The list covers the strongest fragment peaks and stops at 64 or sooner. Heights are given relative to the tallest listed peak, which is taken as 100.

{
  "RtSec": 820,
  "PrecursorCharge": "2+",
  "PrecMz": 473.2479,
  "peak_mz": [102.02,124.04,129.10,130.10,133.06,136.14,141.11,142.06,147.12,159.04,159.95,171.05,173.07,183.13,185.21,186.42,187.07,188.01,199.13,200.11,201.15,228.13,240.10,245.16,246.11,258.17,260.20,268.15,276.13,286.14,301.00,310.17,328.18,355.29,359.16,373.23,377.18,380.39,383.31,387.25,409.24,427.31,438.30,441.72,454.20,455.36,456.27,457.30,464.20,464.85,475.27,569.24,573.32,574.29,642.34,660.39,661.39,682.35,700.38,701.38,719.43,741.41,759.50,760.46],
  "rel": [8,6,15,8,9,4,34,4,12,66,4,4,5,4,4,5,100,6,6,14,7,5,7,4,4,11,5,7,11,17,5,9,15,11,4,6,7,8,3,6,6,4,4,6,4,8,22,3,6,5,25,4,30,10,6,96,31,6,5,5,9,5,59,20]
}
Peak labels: y1 +K (147.12), y2 +E (276.13), y3 +T (377.18), y5 +VP (573.32), y6 +S (660.39), y7 +V (759.50), y7++ (380.39), b2 +GE (187.07), b3 +V (286.14), b4 +S (373.23), b6 +VP (569.24), y1-H2O (129.10), y3-H2O (359.16), y4-H2O (456.27), y7-H2O (741.41), b3-H2O (268.15), b5-H2O (454.20), a2 (159.04), a3 or y2-H2O (258.17), y5 isotope (574.29), y6 isotope (661.39), y7 isotope (760.46)
Possible sequences:
#1 GEVSVPTEK | 99%
Formula: C40H68N10O16
Mass error: -0.2 ppm
Explained intensity: 65%
Bond coverage: 6 of 8
From protein: Peptidyl-prolyl cis-trans isomerase (Ccel_3079, B8I939)
Species: Ruminiclostridium cellulolyticum
Order taken from the database: G1-E2, V5-P6

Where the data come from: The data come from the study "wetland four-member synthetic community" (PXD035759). Conditions of this sample: organism: Ruminiclostridium cellulolyticum + Desulfovibrio vulgaris + Methanospirillum hungatei + Methanosaeta concilii; strain: H10 + Hildenborough + JF-1 + GP6; material: cells (quad-culture cell pellet); medium: modified VM medium with 10 g/L cellulose. The proteins had been digested by trypsin. How were the spectra acquired? On LTQ Orbitrap Elite, using HCD. Fragment m/z values are accurate only to about 0.5.